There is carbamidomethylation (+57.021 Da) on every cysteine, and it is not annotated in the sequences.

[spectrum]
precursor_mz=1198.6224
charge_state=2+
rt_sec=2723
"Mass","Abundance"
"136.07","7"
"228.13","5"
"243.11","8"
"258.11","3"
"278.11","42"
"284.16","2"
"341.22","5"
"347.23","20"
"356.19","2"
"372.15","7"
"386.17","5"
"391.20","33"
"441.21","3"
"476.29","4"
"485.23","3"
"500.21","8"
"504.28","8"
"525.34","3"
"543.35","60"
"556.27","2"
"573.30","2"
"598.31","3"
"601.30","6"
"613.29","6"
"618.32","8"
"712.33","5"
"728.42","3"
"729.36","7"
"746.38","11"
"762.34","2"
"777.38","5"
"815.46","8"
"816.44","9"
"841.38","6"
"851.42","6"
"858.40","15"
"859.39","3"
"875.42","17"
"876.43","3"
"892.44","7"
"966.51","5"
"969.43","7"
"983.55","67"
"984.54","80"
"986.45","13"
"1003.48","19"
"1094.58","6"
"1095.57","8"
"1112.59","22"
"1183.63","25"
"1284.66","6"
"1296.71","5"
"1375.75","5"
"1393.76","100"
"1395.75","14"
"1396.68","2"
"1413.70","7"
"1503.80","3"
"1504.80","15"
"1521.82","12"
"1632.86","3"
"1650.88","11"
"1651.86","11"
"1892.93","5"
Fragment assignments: y3 +SLK 347.23; y5 +PV 543.35; y8 +SGQ 815.46; y10 +PA 983.55; y11 +Q(deam) 1112.59; y12 +A 1183.63; y13 +L 1296.71; y14 +P 1393.76; y15 +Q 1521.82; b2 +YN 278.11; b3 +I 391.20; b4 +L 504.28; b5 +N 618.32; b6 +Q 746.38; b7 +E 875.42; b8 +Q 1003.48; b11 +PLA 1284.66; b12 +Q(deam) 1413.70; y5-H2O 525.34; y10-NH3 966.51; y11-H2O 1094.58; y11-NH3 1095.57; y14-H2O 1375.75; y15-H2O 1503.80; y15-NH3 1504.80; y16-H2O 1632.86; b5-NH3 601.30; b6-NH3 729.36; b7-NH3 858.40; b8-NH3 986.45; b12-NH3 1396.68; int. NI 228.13; int. NQ 243.11; int. QE 258.11; int. PVS 284.16; int. NIL 341.22; int. LNQ 356.19; int. NQE 372.15; int. QEQ 386.17; int. PASGQ 441.21; int. LNQE 485.23; int. NQEQ 500.21; imm Y 136.07
Putative IDs:
#1 YNILNQEQPLAQ(deam)PASGQPVSLK - 95%
Molecular formula: C106H170N28O35
Theoretical neutral mass: 2395.2383 Da
Bond coverage: 14 of 21
Source protein: Cell surface A33 antigen (GPA33, Q99795)
Protein positions: 178-199
Measured neutral mass: 2395.230 Da
Order taken from the database: Y1-N2, P13-A14, S15-Q17, P18-V19, S20-K22

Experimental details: The sample was sourced from Homo sapiens. Proteolysis: trypsin. Fragmentation = HCD.